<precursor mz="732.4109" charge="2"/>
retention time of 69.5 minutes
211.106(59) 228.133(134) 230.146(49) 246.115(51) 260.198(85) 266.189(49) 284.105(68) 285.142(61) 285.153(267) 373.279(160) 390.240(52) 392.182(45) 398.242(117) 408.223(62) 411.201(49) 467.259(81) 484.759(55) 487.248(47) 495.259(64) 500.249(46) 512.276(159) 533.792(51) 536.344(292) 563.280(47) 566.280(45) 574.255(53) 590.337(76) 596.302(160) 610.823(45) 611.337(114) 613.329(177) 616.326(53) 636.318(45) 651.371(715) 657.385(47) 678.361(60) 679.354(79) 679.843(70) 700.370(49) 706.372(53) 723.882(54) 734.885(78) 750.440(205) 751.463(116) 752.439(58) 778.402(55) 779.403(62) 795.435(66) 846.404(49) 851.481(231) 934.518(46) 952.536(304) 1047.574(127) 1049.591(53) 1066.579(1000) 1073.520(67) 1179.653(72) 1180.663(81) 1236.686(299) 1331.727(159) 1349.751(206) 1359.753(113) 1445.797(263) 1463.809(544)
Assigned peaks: 260.198 [y2], 373.279 [y3], 536.344 [y4], 651.371 [y5], 750.440 [y6], 851.481 [y7], 952.536 [y8], 1066.579 [y9], 533.792 [y9^2], 1179.653 [y10], 590.337 [y10^2], 1236.686 [y11], 1349.751 [y12], 228.133 [b2], 285.153 [b3], 398.242 [b4], 512.276 [b5], 613.329 [b6], 934.518 [y8-18], 211.106 [b2-17], 495.259 [b5-17], 596.302 [b6-17], 795.435 [b8-18], 1073.520 [b10-18], 723.882 [parent-17^2], 1463.809 [parent], 390.240 [YIL internal], 392.182 [N(+0.98)YI internal], 1180.663 [y10 isotope]
Putative IDs:
1. NLGLNTTVN(+0.98)YILK (confidence 99%)
Share of listed intensity explained: 70%; Bond coverage: 11 of 12; Residues the ladder does not order: L12-K13

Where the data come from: This sample is of Flavobacterium johnsoniae origin. Sample conditions: medium: CYE medium. The protease used was trypsin. The data come from timsTOF Pro.